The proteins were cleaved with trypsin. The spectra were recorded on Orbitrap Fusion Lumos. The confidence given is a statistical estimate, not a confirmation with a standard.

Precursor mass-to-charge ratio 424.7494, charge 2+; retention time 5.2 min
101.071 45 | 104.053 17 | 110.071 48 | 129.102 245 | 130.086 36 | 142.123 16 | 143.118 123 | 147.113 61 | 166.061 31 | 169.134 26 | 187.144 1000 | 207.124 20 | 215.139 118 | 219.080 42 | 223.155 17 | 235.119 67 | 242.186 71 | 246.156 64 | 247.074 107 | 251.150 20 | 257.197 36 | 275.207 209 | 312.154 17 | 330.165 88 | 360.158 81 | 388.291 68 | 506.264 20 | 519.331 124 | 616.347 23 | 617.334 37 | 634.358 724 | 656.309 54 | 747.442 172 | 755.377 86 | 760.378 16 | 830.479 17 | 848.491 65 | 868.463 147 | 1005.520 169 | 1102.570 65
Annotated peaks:
a2+: 187.144
y5+: 634.358
y1-H2O+: 129.102
y2+: 275.207
y6+: 747.442
y4+: 519.331
b2+: 215.139
internal-DM: 247.074
b3+: 330.165
internal-LDM: 360.158
internal-IK: 242.186
y3+: 388.291
p+: 848.491
y1+: 147.113
internal-DM-CO: 219.080
y5-NH3+: 617.334
y2-H2O+: 257.197
y1-NH3+: 130.086
y5-H2O+: 616.347
b3-H2O+: 312.154
imm M: 104.053
Sequences that fit:
- TLDMIKK (confidence 0.99)
Backbone bonds with an ion: 6 of 6
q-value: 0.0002
Order taken from the database: none